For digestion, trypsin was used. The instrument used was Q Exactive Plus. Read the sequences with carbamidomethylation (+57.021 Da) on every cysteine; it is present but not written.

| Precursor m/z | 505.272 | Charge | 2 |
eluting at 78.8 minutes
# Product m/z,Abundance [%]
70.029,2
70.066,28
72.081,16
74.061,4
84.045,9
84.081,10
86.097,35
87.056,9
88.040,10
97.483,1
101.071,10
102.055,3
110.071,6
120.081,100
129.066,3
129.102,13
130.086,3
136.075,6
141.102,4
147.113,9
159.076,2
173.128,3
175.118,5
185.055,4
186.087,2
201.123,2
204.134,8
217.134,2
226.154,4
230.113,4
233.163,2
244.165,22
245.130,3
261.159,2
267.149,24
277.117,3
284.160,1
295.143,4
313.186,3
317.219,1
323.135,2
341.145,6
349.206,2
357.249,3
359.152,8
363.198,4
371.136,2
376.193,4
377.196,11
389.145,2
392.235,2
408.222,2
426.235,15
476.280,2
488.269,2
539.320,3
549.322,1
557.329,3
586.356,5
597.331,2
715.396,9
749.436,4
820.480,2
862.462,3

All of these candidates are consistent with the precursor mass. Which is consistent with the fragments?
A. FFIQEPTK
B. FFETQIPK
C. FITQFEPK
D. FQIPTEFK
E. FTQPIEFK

FFETQIPK, option B. A count of matched b and y ions gives 5 for A, 7 for B, 4 for C, 2 for D and 2 for E.

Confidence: very high
Assigned peaks:
* 70.066 = immonium P
* 74.061 = immonium T
* 84.045 = immonium E-H2O
* 84.081 = immonium K-NH3
* 86.097 = immonium L/I
* 101.071 = immonium Q
* 102.055 = immonium E
* 120.081 = immonium F
* 129.102 = y1-H2O
* 130.086 = y1-NH3
* 147.113 = y1
* 226.154 = y2-H2O
* 230.113 = internal TQ
* 244.165 = y2
* 267.149 = a2
* 277.117 = internal FE
* 295.143 = b2
* 357.249 = y3
* 586.356 = y5
* 715.396 = y6
* 862.462 = y7